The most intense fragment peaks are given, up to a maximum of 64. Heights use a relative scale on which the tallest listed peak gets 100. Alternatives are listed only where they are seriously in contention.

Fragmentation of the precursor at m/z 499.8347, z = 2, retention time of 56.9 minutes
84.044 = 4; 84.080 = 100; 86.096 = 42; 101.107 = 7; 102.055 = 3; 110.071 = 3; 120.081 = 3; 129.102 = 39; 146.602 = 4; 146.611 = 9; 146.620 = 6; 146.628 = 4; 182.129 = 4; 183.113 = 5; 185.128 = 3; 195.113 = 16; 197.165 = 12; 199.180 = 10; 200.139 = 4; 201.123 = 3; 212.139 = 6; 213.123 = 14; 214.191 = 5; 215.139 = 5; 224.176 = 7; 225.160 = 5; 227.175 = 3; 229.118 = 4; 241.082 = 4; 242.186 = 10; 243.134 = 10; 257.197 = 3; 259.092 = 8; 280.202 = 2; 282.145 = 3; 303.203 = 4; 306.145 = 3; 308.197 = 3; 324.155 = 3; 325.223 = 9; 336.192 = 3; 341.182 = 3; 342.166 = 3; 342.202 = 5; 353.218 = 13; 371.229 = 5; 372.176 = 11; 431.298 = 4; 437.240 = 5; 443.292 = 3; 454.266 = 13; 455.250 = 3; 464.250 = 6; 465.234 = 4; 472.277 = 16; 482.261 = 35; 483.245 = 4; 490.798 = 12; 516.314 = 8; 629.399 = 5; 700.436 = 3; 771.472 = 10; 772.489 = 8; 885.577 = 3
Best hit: ILDLIKKGV (confidence 90%)
Mods: none
Elemental formula: C47H87N11O12
Intensity explained: 33%
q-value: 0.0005
Protein match: Probable ATP-dependent RNA helicase DDX6 (DDX6, P26196)
Residues: 226-234
Measured neutral mass: 997.655 Da
Interpreted peaks:
84.044 = 4 <?>; 84.080 = 100 <imm. K-NH3>; 86.096 = 42 <imm. L/I>; 101.107 = 7 <imm. K>; 102.055 = 3 <?>; 110.071 = 3 <?>; 120.081 = 3 <?>; 129.102 = 39 <?>; 146.602 = 4 <?>; 146.611 = 9 <?>; 146.620 = 6 <?>; 146.628 = 4 <?>; 182.129 = 4 <?>; 183.113 = 5 <?>; 185.128 = 3 <?>; 195.113 = 16 <?>; 197.165 = 12 <?>; 199.180 = 10 <a_2+>; 200.139 = 4 <?>; 201.123 = 3 <?>; 212.139 = 6 <?>; 213.123 = 14 <?>; 214.191 = 5 <?>; 215.139 = 5 <?>; 224.176 = 7 <?>; 225.160 = 5 <?>; 227.175 = 3 <b_2+>; 229.118 = 4 <?>; 241.082 = 4 <?>; 242.186 = 10 <?>; 243.134 = 10 <?>; 257.197 = 3 <?>; 259.092 = 8 <?>; 280.202 = 2 <?>; 282.145 = 3 <?>; 303.203 = 4 <y_3+>; 306.145 = 3 <?>; 308.197 = 3 <?>; 324.155 = 3 <?>; 325.223 = 9 <?>; 336.192 = 3 <?>; 341.182 = 3 <?>; 342.166 = 3 <?>; 342.202 = 5 <b_3+>; 353.218 = 13 <?>; 371.229 = 5 <?>; 372.176 = 11 <?>; 431.298 = 4 <y_4+>; 437.240 = 5 <?>; 443.292 = 3 <y_8++>; 454.266 = 13 <?>; 455.250 = 3 <?>; 464.250 = 6 <?>; 465.234 = 4 <?>; 472.277 = 16 <?>; 482.261 = 35 <?>; 483.245 = 4 <?>; 490.798 = 12 <?>; 516.314 = 8 <?>; 629.399 = 5 <?>; 700.436 = 3 <?>; 771.472 = 10 <?>; 772.489 = 8 <y_7+>; 885.577 = 3 <y_8+>

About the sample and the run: In terms of species, the sample is from Homo sapiens. Undigested sample; no protease applied. How were the spectra acquired? On Orbitrap Fusion, using HCD.